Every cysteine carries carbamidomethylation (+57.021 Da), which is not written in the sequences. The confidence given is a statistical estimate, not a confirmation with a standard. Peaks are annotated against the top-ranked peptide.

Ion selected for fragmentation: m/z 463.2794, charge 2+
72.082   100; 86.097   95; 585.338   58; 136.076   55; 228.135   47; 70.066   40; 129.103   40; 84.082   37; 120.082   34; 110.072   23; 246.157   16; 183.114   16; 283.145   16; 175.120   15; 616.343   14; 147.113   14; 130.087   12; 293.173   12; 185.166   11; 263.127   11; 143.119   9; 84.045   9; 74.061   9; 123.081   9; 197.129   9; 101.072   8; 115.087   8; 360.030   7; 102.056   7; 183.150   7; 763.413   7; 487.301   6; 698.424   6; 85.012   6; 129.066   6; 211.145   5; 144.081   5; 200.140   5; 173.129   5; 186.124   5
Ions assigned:
175.120,y1 +R
246.157,y2 +A
585.338,y5 +PLE
293.173,y5 2+
698.424,y6 +I
129.066,b2 +GA
228.135,b3 +V
101.072,a2
200.140,a3
183.150,IP-CO internal
211.145,IP internal
70.066,imm P
72.082,imm V
84.045,imm E-H2O
86.097,imm L/I
102.056,imm E
Peptide: GAVIPLEAR
Conf.: 99%
Modifications: none
Elemental formula: C41H72N12O12
Theoretical neutral mass: 924.5393 Da
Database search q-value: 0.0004
Precursor neutral mass: 924.544 Da

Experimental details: The study covers Candidatus Kuenenia stuttgartensis and Candidatus Brocadia sapporoensis. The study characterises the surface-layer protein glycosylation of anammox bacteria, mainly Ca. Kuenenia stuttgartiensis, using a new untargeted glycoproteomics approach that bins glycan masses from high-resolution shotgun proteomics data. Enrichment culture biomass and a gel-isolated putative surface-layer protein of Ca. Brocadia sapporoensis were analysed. Sample conditions: material: enrichment culture biomass. Digested with trypsin. MS2 spectra: HCD, acquired on Q Exactive.